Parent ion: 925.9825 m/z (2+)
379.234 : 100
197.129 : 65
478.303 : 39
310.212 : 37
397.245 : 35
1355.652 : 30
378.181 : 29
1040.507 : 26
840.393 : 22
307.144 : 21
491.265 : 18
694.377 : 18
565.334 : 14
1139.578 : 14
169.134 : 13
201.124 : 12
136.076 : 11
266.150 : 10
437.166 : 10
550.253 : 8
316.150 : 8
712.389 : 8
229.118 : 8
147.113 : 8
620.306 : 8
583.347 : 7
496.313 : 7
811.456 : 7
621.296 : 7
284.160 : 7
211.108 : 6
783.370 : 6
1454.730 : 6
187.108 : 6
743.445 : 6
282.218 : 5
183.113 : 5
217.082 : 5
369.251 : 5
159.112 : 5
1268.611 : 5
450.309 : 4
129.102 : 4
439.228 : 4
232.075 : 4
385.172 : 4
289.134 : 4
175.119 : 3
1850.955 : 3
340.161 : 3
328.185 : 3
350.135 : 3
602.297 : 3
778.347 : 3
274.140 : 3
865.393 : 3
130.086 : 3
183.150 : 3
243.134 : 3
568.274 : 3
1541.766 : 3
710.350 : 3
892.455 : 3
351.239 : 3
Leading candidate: [+26.0157]-IGLSVSEVISGYEIAC[+57.0215]K (90%)
Modifications: an acetaldehyde adduct on the N-terminus and carbamidomethylation on C16; Precursor neutral mass: 1849.950 Da
Marked peaks:
* 129.10 = y1-H2O
* 130.09 = y1-NH3
* 136.08 = imm. Y
* 147.11 = y1
* 159.11 = internal SV-CO
* 169.13 = a2
* 183.11 = internal LS-H2O
* 187.11 = internal SV
* 197.13 = b2
* 201.12 = internal LS
* 211.11 = internal EV-H2O
* 217.08 = internal SE
* 229.12 = internal EV
* 232.08 = internal AC[+57.0215]
* 243.13 = internal EI
* 274.14 = internal SVS
* 282.22 = a3
* 289.13 = y2-H2O
* 307.14 = y2
* 310.21 = b3
* 316.15 = internal VSE
* 350.14 = internal GYE
* 369.25 = a4
* 378.18 = y3
* 379.23 = b4-H2O
* 397.25 = b4
* 437.17 = internal SGYE
* 478.30 = b5-H2O
* 491.27 = y4
* 496.31 = b5
* 565.33 = b6-H2O
* 583.35 = b6
* 602.30 = y5-H2O
* 620.31 = y5
* 694.38 = b7-H2O
* 712.39 = b7
* 783.37 = y6
* 811.46 = b8
* 840.39 = y7
* 1040.51 = y9
* 1139.58 = y10
* 1268.61 = y11
* 1355.65 = y12
* 1454.73 = y13
* 1541.77 = y14
* 1850.96 = prec

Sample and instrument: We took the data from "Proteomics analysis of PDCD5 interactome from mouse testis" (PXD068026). The sample originates from Mus musculus. Recorded for this sample: material: testis; genotype: wild type; extract: PDCD5 immunoprecipitate. The digesting enzyme was trypsin. These spectra were measured on Q Exactive Plus. Fragment peaks have been charge-reduced to 1+ wherever their charge could be determined.